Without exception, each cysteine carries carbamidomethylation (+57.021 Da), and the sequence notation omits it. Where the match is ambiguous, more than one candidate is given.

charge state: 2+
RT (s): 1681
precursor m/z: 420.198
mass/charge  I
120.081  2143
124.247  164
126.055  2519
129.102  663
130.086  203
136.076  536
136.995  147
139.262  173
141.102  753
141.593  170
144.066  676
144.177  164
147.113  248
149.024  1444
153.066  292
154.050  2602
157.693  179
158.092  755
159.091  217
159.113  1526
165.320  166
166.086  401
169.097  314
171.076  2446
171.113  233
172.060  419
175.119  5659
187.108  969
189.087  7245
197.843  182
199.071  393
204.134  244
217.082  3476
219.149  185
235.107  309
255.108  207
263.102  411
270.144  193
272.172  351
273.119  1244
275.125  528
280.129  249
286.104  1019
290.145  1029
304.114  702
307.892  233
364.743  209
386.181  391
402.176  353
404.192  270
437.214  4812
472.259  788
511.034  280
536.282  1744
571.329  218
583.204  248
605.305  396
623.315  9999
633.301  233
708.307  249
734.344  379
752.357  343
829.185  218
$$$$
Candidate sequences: {"SESVFDR": "99%"}
Theoretical neutral mass: 838.3821 Da; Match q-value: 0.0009
Fragment assignments: 175.119: y1, 290.145: y2, 437.214: y3, 536.282: y4, 623.315: y5, 752.357: y6, 217.082: b2, 304.114: b3, 158.092: y1-NH3, 273.119: y2-NH3, 605.305: y5-H2O, 734.344: y6-H2O, 199.071: b2-H2O, 286.104: b3-H2O, 189.087: a2, 159.113: internal-SV-CO, 169.097: internal-SV-H2O, 187.108: internal-SV, 235.107: internal-FD-CO, 263.102: internal-FD, 120.081: imm F

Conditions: The digestion used trypsin. Recorded on Orbitrap Fusion.